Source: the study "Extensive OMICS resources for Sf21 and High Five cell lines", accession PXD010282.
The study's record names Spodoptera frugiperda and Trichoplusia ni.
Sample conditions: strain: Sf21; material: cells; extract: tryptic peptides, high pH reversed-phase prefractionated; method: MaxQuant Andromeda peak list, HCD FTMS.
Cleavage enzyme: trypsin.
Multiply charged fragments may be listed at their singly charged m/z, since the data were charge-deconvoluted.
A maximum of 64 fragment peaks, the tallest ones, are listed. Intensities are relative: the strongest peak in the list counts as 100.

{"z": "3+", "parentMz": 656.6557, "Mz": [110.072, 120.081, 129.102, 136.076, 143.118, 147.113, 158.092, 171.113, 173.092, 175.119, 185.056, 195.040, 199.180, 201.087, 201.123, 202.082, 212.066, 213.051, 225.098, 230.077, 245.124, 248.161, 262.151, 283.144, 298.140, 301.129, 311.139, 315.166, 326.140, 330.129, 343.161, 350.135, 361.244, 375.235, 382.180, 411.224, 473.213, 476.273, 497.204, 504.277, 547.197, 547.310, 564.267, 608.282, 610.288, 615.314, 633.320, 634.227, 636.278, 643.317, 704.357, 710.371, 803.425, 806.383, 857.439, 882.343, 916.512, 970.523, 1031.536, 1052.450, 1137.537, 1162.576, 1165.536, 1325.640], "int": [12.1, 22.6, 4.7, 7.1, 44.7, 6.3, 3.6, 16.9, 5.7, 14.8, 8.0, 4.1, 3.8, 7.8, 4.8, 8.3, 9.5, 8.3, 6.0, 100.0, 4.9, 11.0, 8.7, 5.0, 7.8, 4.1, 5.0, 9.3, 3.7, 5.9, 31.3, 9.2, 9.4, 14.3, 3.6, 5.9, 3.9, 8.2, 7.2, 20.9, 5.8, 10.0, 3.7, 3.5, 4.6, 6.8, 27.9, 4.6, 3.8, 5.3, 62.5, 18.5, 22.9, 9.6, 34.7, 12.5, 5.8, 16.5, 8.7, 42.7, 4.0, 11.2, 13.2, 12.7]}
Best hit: AVFTSHYMDIVAEELSR
Confidence: 99%
PTMs: none
Formula: C87H134N22O28S
Theoretical neutral mass: 1966.9459 Da
Intensity explained: 54%
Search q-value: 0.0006
Organism: Spodoptera frugiperda
Neutral mass: 1966.945 Da
Fragment annotation:
110.072 imm(H)
120.081 imm(F)
136.076 imm(Y)
143.118 a2
158.092 y1-NH3
171.113 b2
173.092 internal-AE-CO
175.119 y1
201.087 internal-AE
201.123 internal-LS
225.098 internal-SH
245.124 y2-NH3
262.151 y2
301.129 internal-HY
330.129 internal-AEE
375.235 y3
473.213 internal-FTSH
504.277 y4
547.197 internal-HYMD
615.314 y5-H2O
633.320 y5
643.317 b6
704.357 y6
803.425 y7
806.383 b7
916.512 y8
1031.536 y9
1052.450 b9
1137.537 a10
1162.576 y10
1165.536 b10
1325.640 y11